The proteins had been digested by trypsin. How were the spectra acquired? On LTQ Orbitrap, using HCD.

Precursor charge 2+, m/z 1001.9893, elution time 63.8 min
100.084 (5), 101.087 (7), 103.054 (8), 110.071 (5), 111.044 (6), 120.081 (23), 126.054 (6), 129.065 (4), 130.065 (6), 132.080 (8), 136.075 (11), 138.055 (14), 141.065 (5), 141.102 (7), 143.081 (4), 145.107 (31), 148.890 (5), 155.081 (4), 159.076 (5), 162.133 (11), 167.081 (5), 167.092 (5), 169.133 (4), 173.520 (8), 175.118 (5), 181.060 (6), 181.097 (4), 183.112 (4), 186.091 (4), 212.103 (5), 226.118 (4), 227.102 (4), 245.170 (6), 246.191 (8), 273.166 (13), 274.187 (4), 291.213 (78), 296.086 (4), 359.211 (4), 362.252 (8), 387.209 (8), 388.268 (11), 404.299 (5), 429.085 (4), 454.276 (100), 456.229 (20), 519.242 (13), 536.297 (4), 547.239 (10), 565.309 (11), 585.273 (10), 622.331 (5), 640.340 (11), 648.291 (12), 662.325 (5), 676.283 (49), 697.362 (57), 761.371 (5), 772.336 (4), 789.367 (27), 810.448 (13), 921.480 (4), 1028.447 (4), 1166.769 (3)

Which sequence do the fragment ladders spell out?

Converting the precursor at m/z 1001.9893 (2+) to neutral mass gives 2001.964 Da.

The y ladder begins at 19.018 (water plus a proton) and is read from the C-terminus:
y1 291.213: +272.195 = K(+144.10)
y2 454.276: +163.063 = Y
y3 640.340: +186.064 = E(+57.02)
y4 697.362: +57.022 = G
y5 810.448: +113.086 = L/I
Delta mass, final y ion to intact peptide (MH+): 1192.52 = a gap that this step does not resolve

The b-ion series, read from the N-terminus, with a start of 1.007 (one proton):
b1 273.166: +272.159 = Q with the terminal +144.10
b2 387.209: +114.043 = N
b3 547.239: +160.030 = C(+57.02)
b4 676.283: +129.044 = E
b5 789.367: +113.084 = L/I

Between the cleavages of b 789.367 and y 810.448, by the precursor mass: 404.16 = a gap that this step does not resolve

What the steps support is (itraq4)-QNC(cam)EL<404.16>LGE(cam)YK(itraq4); they leave the rest open. I and L are not distinguished.

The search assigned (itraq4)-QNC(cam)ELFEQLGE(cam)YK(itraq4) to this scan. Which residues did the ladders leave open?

- FEQ: calculated 404.170, observed 404.16
Peptide mass: 2001.971 Da (calculated).

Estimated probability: 0.90
Explained peaks:
120.081  imm(F)
136.075  imm(Y)
145.107  intact tag
245.170  a1
273.166  b1
274.187  y1-NH3
291.213  y1
359.211  a2
387.209  b2
454.276  y2
519.242  a3
547.239  b3
622.331  y3-H2O
640.340  y3
648.291  a4
676.283  b4
697.362  y4
761.371  a5
772.336  b5-NH3
789.367  b5
810.448  y5
921.480  y6-NH3